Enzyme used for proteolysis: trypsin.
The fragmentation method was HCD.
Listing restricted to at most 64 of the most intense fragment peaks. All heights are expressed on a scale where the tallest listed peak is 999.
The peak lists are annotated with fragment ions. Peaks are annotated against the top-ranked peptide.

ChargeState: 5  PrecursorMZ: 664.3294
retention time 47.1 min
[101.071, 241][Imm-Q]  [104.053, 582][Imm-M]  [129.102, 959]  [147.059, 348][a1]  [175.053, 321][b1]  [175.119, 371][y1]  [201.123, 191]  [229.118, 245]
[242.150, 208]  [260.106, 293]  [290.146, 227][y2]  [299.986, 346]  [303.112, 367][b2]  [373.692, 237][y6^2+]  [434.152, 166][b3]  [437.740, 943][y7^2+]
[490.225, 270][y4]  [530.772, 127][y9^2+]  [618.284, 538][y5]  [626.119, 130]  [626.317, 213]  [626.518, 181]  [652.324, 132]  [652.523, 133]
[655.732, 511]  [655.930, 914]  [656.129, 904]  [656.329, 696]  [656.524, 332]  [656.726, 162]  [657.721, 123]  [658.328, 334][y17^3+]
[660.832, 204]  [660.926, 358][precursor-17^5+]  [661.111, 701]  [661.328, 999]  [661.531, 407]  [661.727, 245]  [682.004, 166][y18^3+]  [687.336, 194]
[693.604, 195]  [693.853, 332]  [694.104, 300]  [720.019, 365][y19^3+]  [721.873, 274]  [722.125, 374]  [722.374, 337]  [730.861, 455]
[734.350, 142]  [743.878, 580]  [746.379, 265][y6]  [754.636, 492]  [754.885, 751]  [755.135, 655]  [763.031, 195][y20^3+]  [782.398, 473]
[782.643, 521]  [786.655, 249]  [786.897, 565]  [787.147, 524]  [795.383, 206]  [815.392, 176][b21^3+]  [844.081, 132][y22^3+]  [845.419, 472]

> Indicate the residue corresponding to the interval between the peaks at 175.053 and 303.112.
That is a gap of 128.059, so it matches glutamine (Q) (residue mass 128.059).

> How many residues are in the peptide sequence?
The peptide has 28 residues.

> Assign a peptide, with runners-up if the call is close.
1. [Carbamyl]-MQMLKLDKENAIDRAEQAEADKKQAEDR (confidence 0.99)

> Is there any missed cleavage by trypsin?
The missed-cleavage count is 5, with no cut after K5, K8, R14, K22 and K23.

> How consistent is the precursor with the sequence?
The theoretical value, m/z 664.3301, yields a relative error of -1.0 ppm.

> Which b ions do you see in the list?
b1, b2, b3 and b21.